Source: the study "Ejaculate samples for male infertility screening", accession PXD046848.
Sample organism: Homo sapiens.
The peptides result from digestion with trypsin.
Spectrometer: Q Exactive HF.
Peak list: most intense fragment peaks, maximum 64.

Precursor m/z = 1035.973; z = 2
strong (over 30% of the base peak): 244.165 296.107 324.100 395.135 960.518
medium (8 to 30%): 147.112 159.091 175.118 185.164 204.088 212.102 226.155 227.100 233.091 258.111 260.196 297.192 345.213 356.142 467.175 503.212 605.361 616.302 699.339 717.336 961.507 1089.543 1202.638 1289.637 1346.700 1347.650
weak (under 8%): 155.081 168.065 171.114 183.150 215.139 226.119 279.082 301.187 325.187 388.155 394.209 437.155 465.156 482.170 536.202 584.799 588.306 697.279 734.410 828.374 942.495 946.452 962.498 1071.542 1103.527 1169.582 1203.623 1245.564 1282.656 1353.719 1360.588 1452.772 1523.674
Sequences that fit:
* C[+57.0215]YASGWGSIEPEEFLTPK (0.99)
Modifications: carbamidomethylation on C1 | Chemical formula: C94H135N21O30S | Backbone bonds with an ion: 13 of 17 | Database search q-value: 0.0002 | Peptide ends: one end was not made by the enzyme | Order taken from the database: C1-Y2, G5-W6, P11-E12, F14-L15
Peak labels:
  147.112 y1
  159.091 imm W
  215.139 int. LT
  226.155 y2-H2O
  227.100 int. EP
  244.165 y2
  296.107 a2
  324.100 b2
  345.213 y3
  356.142 int. EPE
  395.135 b3
  482.170 b4
  503.212 int. PEEF
  605.361 y5
  734.410 y6
  942.495 y8-H2O
  960.518 y8
  1071.542 y9-H2O
  1089.543 y9
  1202.638 y10
  1289.637 y11
  1346.700 y12